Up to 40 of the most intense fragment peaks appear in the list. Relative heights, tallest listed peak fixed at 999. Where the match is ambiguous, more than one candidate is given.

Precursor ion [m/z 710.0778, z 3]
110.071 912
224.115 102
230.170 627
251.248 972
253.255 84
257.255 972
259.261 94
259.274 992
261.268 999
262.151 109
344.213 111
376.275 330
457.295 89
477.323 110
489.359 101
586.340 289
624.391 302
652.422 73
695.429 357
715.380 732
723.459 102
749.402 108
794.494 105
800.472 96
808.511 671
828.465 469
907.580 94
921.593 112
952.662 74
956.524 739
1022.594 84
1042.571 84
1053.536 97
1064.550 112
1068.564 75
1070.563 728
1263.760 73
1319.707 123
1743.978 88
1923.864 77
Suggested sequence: (tmt)-NIEELQNHILAFTK(tmt) [0.99]
Chemical formula: C91[13C]8H160N22[15N]2O27; Share of listed intensity explained: 55%; Bonds covered: 13 of 13; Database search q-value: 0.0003; Precursor neutral mass: 2127.212 Da; Order not shown by the fragments: none
Identified fragments:
H immonium	110.07
whole tag	230.17
b1	344.21
y1	376.28
b2	457.30
y2	477.32
b3	586.34
y3	624.39
y4	695.43
b4	715.38
a5	800.47
y5	808.51
b5	828.47
y6	921.59
b6	956.52
a7	1042.57
b7-NH3	1053.54
b7	1070.56

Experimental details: Species of origin: Mytilus galloprovincialis. Gill proteins extracted in urea/thiourea/CHAPS, pooled (4 gills), acetone-precipitated, reduced, alkylated, trypsin-digested, TMT6plex-labelled, high-pH reversed-phase fractionated (8 fractions); nanoLC-MS/MS on an LTQ Orbitrap Elite. Sample details: run type: fraction series; material: gills; mixed conditions: control, solvent control (acetone) and TDCPP 10 µg/L at 7 and 28 days; extract: high pH reversed-phase peptide fraction; fraction: fraction 6. Protease for the digest: trypsin. Instrument | LTQ Orbitrap Elite.